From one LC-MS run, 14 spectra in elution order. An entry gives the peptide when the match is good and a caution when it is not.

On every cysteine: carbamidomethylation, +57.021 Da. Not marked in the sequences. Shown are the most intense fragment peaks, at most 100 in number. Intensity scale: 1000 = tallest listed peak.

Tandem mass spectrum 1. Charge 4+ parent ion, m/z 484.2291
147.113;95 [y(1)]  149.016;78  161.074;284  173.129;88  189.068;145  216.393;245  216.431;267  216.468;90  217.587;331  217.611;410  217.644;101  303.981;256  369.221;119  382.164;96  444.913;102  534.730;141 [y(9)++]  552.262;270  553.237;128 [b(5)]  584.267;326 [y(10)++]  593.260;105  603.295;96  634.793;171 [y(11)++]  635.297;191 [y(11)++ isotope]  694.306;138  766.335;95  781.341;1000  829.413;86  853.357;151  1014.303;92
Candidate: VSHDNLTVERDEASSM[Oxidation]K (probable, 90%)
Mods: oxidation on M16
Calculated monoisotopic mass: 1932.8847 Da
Intensity explained: 18%
Backbone bonds with an ion: 5 of 16
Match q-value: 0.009
Protein: E3 ubiquitin-protein ligase Midline-1 isoform X1 (mid1, A0AC58GI65)

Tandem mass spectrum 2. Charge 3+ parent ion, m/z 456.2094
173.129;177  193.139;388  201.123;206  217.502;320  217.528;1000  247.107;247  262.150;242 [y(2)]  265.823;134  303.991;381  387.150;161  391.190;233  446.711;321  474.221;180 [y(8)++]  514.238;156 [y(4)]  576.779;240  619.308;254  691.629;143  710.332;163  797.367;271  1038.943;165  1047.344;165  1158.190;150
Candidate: TNGFVNGYHDSR (likely, 80%); alternatively none of these (unlikely, 20%)

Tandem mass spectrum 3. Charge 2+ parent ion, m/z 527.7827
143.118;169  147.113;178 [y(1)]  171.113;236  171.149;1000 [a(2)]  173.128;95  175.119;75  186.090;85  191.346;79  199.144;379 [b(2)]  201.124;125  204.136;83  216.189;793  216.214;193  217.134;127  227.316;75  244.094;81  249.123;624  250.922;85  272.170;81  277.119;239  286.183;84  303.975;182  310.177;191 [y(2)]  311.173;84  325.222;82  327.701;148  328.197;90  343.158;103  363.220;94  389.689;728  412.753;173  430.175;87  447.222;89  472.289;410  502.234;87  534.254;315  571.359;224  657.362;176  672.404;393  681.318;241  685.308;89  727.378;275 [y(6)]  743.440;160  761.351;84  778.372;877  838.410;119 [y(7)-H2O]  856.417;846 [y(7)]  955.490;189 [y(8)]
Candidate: VVEGNFVYK (probable, 90%)
Mods: none
Calculated monoisotopic mass: 1053.5495 Da
Intensity explained: 28%
Backbone bonds with an ion: 5 of 8
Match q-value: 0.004
Protein: Rab GDP dissociation inhibitor (zgc:112334, A0A0R4IED7)

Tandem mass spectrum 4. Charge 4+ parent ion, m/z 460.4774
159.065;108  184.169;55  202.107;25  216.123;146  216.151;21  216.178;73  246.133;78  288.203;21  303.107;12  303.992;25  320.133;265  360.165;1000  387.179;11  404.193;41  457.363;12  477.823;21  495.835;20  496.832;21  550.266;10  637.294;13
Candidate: unassigned

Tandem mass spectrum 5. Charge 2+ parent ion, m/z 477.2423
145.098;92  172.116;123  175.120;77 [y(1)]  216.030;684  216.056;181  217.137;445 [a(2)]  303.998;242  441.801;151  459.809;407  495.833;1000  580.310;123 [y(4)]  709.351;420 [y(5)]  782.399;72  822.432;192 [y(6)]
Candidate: MLEEYIR (probable, 95%)
Mods: none
Calculated monoisotopic mass: 952.4688 Da
Intensity explained: 30%
Backbone bonds with an ion: 4 of 6
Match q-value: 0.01
Protein: Dipeptidyl peptidase 3 (dpp3, Q6DI20)

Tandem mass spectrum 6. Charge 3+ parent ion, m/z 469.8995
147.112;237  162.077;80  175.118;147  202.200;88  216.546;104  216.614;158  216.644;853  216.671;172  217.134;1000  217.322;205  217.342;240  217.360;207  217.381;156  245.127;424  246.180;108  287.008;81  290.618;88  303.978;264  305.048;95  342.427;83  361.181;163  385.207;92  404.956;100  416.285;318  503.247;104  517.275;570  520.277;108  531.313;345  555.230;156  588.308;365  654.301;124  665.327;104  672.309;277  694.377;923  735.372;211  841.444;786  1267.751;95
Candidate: no confident match

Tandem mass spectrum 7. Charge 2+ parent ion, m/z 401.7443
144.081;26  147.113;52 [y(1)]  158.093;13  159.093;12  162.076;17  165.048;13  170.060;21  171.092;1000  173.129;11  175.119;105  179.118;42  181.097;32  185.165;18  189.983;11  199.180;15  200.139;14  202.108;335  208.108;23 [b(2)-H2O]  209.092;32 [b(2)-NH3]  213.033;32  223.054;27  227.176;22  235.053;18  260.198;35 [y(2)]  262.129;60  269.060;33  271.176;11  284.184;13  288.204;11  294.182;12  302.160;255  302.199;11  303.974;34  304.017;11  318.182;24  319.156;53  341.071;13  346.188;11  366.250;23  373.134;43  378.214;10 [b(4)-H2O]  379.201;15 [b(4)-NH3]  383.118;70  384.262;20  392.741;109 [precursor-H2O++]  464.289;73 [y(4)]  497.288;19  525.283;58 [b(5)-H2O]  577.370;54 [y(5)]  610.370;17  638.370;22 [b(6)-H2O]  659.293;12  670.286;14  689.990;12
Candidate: QPLGFIK (probable, 85%); alternatively none of these (unlikely, 15%)
Mods: none
Calculated monoisotopic mass: 801.4749 Da
Intensity explained: 16%
Backbone bonds with an ion: 4 of 6
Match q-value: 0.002
Protein: Synaptophysin b (sypb, B0S6H6)

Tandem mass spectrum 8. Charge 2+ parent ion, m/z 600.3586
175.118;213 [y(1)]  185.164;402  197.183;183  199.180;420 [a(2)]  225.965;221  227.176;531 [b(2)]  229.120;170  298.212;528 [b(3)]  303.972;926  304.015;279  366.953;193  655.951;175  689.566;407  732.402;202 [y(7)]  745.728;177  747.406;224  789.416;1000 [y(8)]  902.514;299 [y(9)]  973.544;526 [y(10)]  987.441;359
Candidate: ILAIGTQSGALR (probable, 90%)
Mods: none
Calculated monoisotopic mass: 1198.7034 Da
Intensity explained: 50%
Backbone bonds with an ion: 5 of 11
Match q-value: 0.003

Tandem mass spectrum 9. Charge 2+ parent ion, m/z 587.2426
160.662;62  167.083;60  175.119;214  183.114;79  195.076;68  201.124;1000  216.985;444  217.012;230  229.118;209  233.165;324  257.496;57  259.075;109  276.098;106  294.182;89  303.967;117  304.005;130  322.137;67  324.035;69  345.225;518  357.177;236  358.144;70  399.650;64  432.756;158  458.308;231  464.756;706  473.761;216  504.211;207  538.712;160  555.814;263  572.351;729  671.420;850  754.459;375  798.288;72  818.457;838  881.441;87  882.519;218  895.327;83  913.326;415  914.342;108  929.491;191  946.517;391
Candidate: no confident match
Some peaks fit a peptide that may have been co-isolated: DLQM[Oxidation]VNIGLR, 2+, precursor 587.82. Ions: 175.119 -> y(1) | 229.118 -> b(2) | 345.225 -> y(3) | 357.177 -> b(3) | 458.308 -> y(4) | 504.211 -> b(4) | 572.351 -> y(5) | 671.420 -> y(6) | 818.457 -> y(7) | 946.517 -> y(8)

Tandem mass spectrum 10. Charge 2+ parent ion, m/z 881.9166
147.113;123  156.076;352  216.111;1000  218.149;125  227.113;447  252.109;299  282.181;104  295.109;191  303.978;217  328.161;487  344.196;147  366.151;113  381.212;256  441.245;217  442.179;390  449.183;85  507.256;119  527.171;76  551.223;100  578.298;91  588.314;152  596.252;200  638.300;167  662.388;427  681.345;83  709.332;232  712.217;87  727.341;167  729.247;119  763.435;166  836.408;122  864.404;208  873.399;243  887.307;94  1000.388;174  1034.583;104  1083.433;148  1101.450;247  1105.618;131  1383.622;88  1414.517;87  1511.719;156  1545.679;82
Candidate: none found

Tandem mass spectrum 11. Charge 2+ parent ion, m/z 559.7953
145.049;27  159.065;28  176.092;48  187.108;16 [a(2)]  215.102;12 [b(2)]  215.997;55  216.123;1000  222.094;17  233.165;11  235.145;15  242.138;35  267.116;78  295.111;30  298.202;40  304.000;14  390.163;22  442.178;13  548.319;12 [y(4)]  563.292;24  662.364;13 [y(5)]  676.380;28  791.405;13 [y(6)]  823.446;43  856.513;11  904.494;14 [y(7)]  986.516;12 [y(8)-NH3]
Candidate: DVLENPLYR (probable, 90%)
Mods: none
Calculated monoisotopic mass: 1117.5768 Da
Intensity explained: 6%
Backbone bonds with an ion: 4 of 8
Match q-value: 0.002
Protein: UDP glucuronosyltransferase 5 family, polypeptide G1 isoform X1 (ugt5g1, A0AC58G026)

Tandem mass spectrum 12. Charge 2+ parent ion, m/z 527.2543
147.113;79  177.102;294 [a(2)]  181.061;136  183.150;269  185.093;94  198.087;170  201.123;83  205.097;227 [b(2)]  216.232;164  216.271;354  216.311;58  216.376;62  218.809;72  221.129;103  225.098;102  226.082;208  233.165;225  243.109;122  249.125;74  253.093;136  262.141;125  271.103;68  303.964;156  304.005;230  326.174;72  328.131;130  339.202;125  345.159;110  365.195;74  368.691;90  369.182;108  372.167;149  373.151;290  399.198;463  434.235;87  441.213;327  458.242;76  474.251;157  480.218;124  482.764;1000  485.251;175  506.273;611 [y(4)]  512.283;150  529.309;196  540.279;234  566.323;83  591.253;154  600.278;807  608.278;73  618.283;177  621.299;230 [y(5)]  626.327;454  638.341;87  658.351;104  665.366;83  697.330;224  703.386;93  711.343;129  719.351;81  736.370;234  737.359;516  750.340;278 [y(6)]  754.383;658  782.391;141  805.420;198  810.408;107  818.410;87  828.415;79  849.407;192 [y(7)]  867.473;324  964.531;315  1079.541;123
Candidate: GFVEDPFSR (likely, 80%); alternatively none of these (unlikely, 20%)

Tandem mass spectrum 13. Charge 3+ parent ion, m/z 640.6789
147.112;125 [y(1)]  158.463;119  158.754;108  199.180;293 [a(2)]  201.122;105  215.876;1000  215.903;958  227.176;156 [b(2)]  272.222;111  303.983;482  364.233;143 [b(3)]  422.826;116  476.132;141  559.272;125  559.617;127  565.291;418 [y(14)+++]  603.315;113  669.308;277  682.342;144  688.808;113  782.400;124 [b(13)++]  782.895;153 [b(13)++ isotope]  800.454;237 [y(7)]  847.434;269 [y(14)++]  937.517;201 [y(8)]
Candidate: ILHDVEYLHSELNPLK (probable, 90%)
Mods: none
Calculated monoisotopic mass: 1919.0153 Da
Intensity explained: 34%
Backbone bonds with an ion: 6 of 15
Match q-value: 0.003
Protein: Phosphatidylinositol 4-kinase alpha (pi4kaa, A0A8M3AWF4)

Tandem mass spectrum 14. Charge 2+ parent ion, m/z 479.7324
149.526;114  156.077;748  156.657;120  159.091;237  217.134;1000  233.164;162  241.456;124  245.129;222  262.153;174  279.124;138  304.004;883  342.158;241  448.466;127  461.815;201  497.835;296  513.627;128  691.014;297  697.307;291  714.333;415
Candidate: none found

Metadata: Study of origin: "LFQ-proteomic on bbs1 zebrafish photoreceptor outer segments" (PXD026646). Source species: Danio rerio. Conditions of this sample: material: photoreceptor outer segments (retina); genotype: bbs1 knockout; time: adult, 5 months; extract: sucrose gradient enriched outer segments. Digestion was done with trypsin. Instrument: Q Exactive HF (fragmentation by HCD).